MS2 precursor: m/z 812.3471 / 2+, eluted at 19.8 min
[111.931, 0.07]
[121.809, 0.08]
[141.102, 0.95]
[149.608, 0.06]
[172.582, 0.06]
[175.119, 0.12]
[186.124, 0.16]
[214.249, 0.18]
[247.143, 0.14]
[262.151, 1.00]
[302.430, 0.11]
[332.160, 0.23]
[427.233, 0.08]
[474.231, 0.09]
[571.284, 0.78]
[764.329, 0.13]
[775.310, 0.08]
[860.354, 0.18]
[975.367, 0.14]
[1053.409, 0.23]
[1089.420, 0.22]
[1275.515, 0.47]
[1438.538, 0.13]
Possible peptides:
* K[+57.0215]YWNDC[+57.0215]EPPDSR: 0.70
* [+57.0215]-KYWNDC[+57.0215]EPPDSR: 0.20
Observed mass: 1622.680 Da
Annotated peaks (best match): 262.151 y2, 571.284 y5, 1275.515 y10, 332.160 b2-NH3, 1053.409 b7, 1089.420 y9, 860.354 y7, 975.367 y8, 764.329 b5, 175.119 y1, 474.231 y4

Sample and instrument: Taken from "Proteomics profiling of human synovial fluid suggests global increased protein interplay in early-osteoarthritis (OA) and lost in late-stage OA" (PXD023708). Sampled organism(s): Homo sapiens. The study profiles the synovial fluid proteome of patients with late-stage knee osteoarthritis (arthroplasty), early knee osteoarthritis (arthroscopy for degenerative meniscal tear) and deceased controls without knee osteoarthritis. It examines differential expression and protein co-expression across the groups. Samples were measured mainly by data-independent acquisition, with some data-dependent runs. Peptides were generated by digestion with trypsin. The measurements used Q Exactive HF-X as the mass spectrometer and HCD for fragmentation.